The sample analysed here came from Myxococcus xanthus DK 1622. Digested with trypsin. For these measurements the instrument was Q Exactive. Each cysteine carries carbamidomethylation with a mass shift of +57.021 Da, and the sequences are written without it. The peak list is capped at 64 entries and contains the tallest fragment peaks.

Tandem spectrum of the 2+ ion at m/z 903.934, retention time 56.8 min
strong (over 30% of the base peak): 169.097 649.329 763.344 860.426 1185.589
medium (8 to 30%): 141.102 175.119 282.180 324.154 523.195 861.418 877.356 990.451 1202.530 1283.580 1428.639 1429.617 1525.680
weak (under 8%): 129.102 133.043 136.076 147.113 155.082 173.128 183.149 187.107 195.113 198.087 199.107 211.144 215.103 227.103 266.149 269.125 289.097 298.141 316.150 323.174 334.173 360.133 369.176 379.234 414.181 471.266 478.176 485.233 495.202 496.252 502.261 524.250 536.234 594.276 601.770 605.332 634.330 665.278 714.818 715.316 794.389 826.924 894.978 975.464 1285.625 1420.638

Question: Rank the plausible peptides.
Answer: AGCAYVPLDPEYPAQR
Estimated confidence: 90%

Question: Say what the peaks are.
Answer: 175.119 (y1), 471.266 (y4), 634.330 (y5), 860.426 (y7), 1185.589 (y10), 289.097 (b3), 360.133 (b4), 523.195 (b5), 495.202 (a5), 133.043 (imm. C(cam)), 136.076 (imm. Y)
Probable second peptide in the scan: PALPPEPDEPDFPTER, 2+, precursor 903.93. Ions: 169.097 (b2), 282.180 (b3), 379.234 (b4), 502.261 (y4), 605.332 (b6), 649.329 (y5), 990.451 (y8), 1202.530 (y10), 1525.680 (y13)